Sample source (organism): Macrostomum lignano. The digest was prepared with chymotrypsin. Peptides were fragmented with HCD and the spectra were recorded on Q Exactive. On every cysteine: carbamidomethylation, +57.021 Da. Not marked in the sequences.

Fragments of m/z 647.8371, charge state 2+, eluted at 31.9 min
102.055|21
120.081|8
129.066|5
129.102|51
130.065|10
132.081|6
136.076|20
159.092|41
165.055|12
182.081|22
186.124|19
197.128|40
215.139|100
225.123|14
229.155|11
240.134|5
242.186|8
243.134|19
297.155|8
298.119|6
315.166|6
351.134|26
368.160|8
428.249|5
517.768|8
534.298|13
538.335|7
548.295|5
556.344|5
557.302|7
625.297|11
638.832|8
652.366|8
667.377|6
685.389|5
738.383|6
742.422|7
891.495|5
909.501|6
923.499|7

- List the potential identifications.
  ELEGKIKEWY [confident]

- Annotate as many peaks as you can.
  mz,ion
215.139,a(2)
159.092,imm(W)
182.081,y(1)
102.055,a(1)
136.076,imm(Y)
186.124,internal GK
243.134,b(2)
225.123,b(2)-H2O
625.297,y(4)
652.366,b(6)-H2O
368.160,y(2)
517.768,y(8)-H2O(2+)
638.832,precursor-H2O(2+)
242.186,internal KI
297.155,internal EGK-H2O
923.499,y(7)
315.166,internal EGK
909.501,b(8)-H2O
738.383,y(5)
428.249,internal LEGK
548.295,b(9)-H2O(2+)